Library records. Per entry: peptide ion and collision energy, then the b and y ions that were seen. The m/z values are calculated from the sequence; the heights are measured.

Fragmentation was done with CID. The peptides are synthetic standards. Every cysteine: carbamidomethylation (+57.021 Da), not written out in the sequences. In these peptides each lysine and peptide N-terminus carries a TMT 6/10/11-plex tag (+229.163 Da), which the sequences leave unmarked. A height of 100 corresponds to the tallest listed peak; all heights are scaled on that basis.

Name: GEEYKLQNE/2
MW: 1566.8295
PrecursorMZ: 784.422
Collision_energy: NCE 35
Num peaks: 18
287.192 2 b1+
416.234 13 b2+
503.246 1 y4+
533.303 30 b5++
545.277 22 b3+
576.809 2 y7++
589.845 30 b6++
641.330 1 y8++
653.874 90 b7++
708.340 8 b4+
710.895 100 b8++
860.504 9 y5+
1023.567 21 y6+
1065.598 8 b5+
1152.610 12 y7+
1178.682 6 b6+
1281.652 3 y8+
1306.741 2 b7+

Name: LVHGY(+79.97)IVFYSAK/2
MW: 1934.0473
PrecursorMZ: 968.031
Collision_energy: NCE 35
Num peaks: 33
343.254 44 b1+
376.276 100 y1+
442.323 48 b2+
447.313 26 y2+
472.276 3 y6++
496.762 3 b6++
528.818 1 y7++
534.345 15 y3+
546.296 4 b7++
579.382 29 b3+
636.403 41 b4+
650.333 3 y8++
678.844 4 y9++
697.408 37 y4+
701.362 4 b9++
744.878 5 b10++
747.373 9 y10++
780.397 11 b11++
796.907 21 y11++
844.477 70 y5+
879.433 47 b5+
943.545 72 y6+
992.517 20 b6+
1056.629 30 y7+
1091.585 28 b7+
1238.654 31 b8+
1299.659 15 y8+
1356.680 43 y9+
1401.717 21 b9+
1488.749 4 b10+
1493.739 51 y10+
1559.786 35 b11+
1592.807 16 y11+

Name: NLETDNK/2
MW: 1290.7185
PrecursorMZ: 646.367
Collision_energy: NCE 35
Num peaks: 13
344.213 23 b1+
376.276 8 y1+
457.297 12 b2+
474.764 3 y6++
490.319 100 y2+
586.340 29 b3+
605.346 10 y3+
687.387 7 b4+
706.393 29 y4+
802.414 98 b5+
835.436 21 y5+
916.457 6 b6+
948.520 17 y6+

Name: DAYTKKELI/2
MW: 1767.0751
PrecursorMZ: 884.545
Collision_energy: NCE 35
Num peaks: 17
345.197 7 b1+
416.234 3 b2+
544.876 1 y5++
579.298 5 b3+
595.400 3 y6++
676.931 4 y7++
680.345 2 b4+
697.934 14 b6++
712.450 100 y8++
731.486 6 y4+
762.455 46 b7++
818.997 48 b8++
1037.603 3 b5+
1088.744 5 y5+
1189.792 7 y6+
1352.855 4 y7+
1423.892 8 y8+

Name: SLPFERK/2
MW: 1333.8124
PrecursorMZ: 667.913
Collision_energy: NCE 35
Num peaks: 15
317.202 50 b1+
376.276 86 y1+
430.286 59 b2+
453.274 18 y5++
480.279 13 b6++
509.816 16 y6++
527.339 5 b3+
532.377 72 y2+
661.419 20 y3+
674.407 7 b4+
803.450 68 b5+
808.488 5 y4+
905.541 100 y5+
959.551 54 b6+
1018.625 19 y6+

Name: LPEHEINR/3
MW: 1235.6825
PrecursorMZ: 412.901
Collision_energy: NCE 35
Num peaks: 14
175.119 6 y1+
289.162 8 y2+
334.677 63 y5++
343.254 23 b1+
353.708 93 b4++
402.246 64 y3+
418.229 20 b5++
440.307 3 b2+
447.725 7 y7++
474.771 6 b6++
531.289 100 y4+
569.350 93 b3+
668.347 8 y5+
706.409 3 b4+

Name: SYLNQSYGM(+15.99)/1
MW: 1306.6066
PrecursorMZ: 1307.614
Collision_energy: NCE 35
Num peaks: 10
480.266 9 b2+
593.350 19 b3+
707.393 26 b4+
715.272 2 y6+
828.356 2 y7+
835.451 54 b5+
922.483 54 b6+
991.419 4 y8+
1085.547 81 b7+
1142.568 100 b8+

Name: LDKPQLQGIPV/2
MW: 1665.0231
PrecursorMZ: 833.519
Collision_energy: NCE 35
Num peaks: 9
458.281 6 b2+
641.400 4 b7++
669.911 22 b8++
726.453 100 b9++
774.979 1 b10++
815.539 2 b3+
1153.734 1 b6+
1208.756 3 y9+
1451.899 4 b9+

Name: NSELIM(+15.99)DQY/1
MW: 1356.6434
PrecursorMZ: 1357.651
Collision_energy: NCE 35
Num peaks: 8
431.245 4 b2+
560.288 33 b3+
673.372 48 b4+
786.456 82 b5+
933.491 18 b6+
1014.445 1 y8+
1048.518 100 b7+
1176.577 48 b8+